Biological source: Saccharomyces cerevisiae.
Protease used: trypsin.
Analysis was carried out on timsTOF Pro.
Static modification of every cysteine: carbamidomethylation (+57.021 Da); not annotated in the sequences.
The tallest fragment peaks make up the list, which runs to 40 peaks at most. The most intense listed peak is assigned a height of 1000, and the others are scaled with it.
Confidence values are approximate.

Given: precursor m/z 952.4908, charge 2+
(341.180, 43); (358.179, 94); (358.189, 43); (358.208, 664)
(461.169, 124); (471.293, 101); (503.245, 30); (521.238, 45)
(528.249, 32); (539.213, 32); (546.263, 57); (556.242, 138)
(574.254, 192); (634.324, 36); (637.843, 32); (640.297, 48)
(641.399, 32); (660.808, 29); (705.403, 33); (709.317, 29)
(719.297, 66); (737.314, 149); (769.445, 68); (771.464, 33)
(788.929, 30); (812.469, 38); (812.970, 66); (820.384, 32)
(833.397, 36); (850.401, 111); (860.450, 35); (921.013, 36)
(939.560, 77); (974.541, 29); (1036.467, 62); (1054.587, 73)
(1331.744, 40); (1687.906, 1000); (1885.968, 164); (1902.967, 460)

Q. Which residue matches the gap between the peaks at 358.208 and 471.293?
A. Delta = 113.085; match: leucine or isoleucine (L/I) (residue mass 113.084).

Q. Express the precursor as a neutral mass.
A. Take the m/z, subtract 1.00728, multiply what remains by 2, and you get 1902.967 Da.

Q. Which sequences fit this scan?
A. DTPM[Oxidation]LYLDAVQGLIPNK
Chance of being right: 99%
Also possible: none

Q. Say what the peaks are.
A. y3 at 358.208; y4 at 471.293; y6 at 641.399; y9 at 939.560; y10 at 1054.587; y15 at 1687.906; b4 at 461.169; b5 at 574.254; b6 at 737.314; b7 at 850.401; b9 at 1036.467; y3-NH3 at 341.180; b5-H2O at 556.242; a6 at 709.317; int(PM[Oxidation]L) at 358.179; int(PM[Oxidation]LYL) at 634.324

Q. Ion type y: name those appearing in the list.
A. y3, y4, y6, y9, y10 and y15.

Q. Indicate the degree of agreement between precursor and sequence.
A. The error is -4.8 ppm relative to the theoretical m/z of 952.4953.

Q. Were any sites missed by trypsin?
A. It has none.

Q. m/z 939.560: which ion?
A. The peak at m/z 939.560 comes from y9, that is, the last 9 residues (AVQGLIPNK), charge 1+.